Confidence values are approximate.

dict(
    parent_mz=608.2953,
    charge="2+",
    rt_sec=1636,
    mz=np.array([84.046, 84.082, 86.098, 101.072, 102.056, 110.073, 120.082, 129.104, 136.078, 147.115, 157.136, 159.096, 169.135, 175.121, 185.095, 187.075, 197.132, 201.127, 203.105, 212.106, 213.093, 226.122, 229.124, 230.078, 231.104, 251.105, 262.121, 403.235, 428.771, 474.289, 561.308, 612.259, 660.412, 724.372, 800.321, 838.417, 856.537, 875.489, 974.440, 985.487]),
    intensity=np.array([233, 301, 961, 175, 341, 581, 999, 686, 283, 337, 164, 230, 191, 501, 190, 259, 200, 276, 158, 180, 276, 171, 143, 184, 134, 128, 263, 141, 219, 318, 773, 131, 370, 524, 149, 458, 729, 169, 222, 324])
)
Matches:
* ETFNYSAIDR (prob. 99%)
Modified residues: none
Elemental formula: C53H78N14O19
Calculated monoisotopic mass: 1214.5568 Da
Precursor error: +15.8 ppm
Bond coverage: 6 of 9
Taxon: Homo sapiens
Specificity: one end was not made by the enzyme
Stretches of unproven order: E1-T2, S6-A7, I8-D9
Identified fragments: 84.046 = Imm-E-H2O, 86.098 = Imm-L/I, 102.056 = a1, 120.082 = Imm-F, 136.078 = Imm-Y, 175.121 = y1, 201.127 = internal ID-CO, 203.105 = a2, 213.093 = b2-H2O, 229.124 = internal ID, 231.104 = b2, 251.105 = internal YS, 262.121 = internal FN, 403.235 = y3, 561.308 = y5, 724.372 = y6, 838.417 = y7, 985.487 = y8

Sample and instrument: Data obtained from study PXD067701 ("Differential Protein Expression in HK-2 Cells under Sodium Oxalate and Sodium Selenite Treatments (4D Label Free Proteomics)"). The sample was taken from Homo sapiens. The sample: strain: HK-2; material: cells; treatment: sodium oxalate. Cleaved with trypsin. Setup: Q Exactive, HCD.